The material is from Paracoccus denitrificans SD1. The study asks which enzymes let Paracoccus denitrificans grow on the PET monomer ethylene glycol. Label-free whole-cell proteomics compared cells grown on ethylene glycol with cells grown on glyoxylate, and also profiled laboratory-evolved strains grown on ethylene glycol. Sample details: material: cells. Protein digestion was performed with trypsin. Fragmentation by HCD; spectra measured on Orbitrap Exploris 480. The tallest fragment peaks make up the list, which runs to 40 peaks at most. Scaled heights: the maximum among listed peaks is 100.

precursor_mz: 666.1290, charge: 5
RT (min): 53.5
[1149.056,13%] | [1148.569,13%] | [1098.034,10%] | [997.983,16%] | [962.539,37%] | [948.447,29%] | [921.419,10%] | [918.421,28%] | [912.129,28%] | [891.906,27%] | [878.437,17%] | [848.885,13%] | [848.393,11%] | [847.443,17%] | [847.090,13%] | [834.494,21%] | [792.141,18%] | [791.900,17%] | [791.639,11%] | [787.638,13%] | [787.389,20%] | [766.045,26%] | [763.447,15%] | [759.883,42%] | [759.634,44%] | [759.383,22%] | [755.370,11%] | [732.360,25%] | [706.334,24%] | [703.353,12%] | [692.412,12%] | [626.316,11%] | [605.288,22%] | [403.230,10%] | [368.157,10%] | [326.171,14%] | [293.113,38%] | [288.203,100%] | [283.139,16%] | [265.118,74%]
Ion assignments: y2 = 288.20; y3 = 403.23; y5 = 605.29; y6 = 706.33; y8 = 921.42; y14^2 = 848.39; y15^2 = 891.91; y16^2 = 948.45; y17^2 = 997.98; y18^3 = 703.35; y19^2 = 1098.03; y19^3 = 732.36; y20^2 = 1148.57; y20^3 = 766.05; y24^3 = 912.13; b2 = 293.11; b8 = 918.42; a2 = 265.12; internal PVE = 326.17
Suggested sequence: YEN(deam)GKPVEITSLVLSHQHKDESQTSDDIR (0.90)
Chemical formula: C141H224N40O53 | Mass error: +0.7 ppm | Matched intensity: 57% | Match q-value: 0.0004 | Protein match: S-adenosylmethionine synthase (metK, A1B374) | Residues: 175-203 | Taxon: Paracoccus denitrificans | Neutral mass: 3325.609 Da | Order not shown by the fragments: Y1-E2, N3-K5, P6-E8, H16-E21, S22-Q23, S25-D26, I28-R29